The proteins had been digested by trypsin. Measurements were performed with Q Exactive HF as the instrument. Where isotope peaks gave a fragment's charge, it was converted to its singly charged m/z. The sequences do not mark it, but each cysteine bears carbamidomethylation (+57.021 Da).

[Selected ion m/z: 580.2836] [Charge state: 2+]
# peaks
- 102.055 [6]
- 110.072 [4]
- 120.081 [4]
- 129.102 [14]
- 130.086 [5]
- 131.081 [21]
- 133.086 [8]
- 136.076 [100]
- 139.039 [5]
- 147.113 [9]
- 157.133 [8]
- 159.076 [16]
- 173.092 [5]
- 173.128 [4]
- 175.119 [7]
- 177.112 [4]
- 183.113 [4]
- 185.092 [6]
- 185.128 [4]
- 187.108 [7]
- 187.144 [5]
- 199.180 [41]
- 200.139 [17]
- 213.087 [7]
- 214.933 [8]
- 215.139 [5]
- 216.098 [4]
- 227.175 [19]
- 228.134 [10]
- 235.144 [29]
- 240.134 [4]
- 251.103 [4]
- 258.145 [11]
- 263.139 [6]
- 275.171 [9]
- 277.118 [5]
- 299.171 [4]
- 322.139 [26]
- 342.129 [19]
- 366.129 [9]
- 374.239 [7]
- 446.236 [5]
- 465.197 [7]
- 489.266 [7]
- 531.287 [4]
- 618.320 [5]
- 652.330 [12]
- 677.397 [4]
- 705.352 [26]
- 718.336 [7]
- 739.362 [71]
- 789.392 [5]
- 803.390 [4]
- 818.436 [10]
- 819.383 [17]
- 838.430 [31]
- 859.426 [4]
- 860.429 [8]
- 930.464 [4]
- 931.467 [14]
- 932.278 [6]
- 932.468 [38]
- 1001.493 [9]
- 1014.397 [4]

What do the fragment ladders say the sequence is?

The precursor appears at m/z 580.2836 with charge 2+; its neutral mass is 1158.553 Da.

y series, read from the C-terminus, starting from water plus a proton (19.018):
y1 147.113: +128.095 = K
y2 275.171: +128.058 = Q
y3 374.239: +99.068 = V
y4 489.266: +115.027 = D
y5 652.330: +163.064 = Y
y6 739.362: +87.032 = S
y7 838.430: +99.068 = V
y8 1001.493: +163.063 = Y
Delta (MH+ - last y): 158.07 = a gap (could be A + S, or G + T, in either order)

b fragments, read from the N-terminus, starting with one proton (1.007):
b2 159.076: +158.069 = a gap (could be A + S, or G + T, in either order)
b3 322.139: +163.063 = Y

Sequence with mass gaps: {158.069}YVSYDVQK.

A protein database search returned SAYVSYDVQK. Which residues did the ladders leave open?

SA accounts for the 158.069 gap (calc. 158.069).
Whole peptide: calculated 1158.556 Da, measured 1158.553.

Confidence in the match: very high, 99%
Identified fragments: 129.102 y1-18 | 130.086 y1-17 | 131.081 a2 | 136.076 Imm-Y | 147.113 y1 | 159.076 b2 | 187.108 int VS | 200.139 int VQ-28 | 228.134 int VQ | 235.144 int YV-28 | 251.103 int SY | 258.145 y2-17 | 263.139 int YV | 275.171 y2 | 322.139 b3 | 366.129 int SYD | 374.239 y3 | 465.197 int VSYD | 489.266 y4 | 652.330 y5 | 739.362 y6 | 838.430 y7 | 1001.493 y8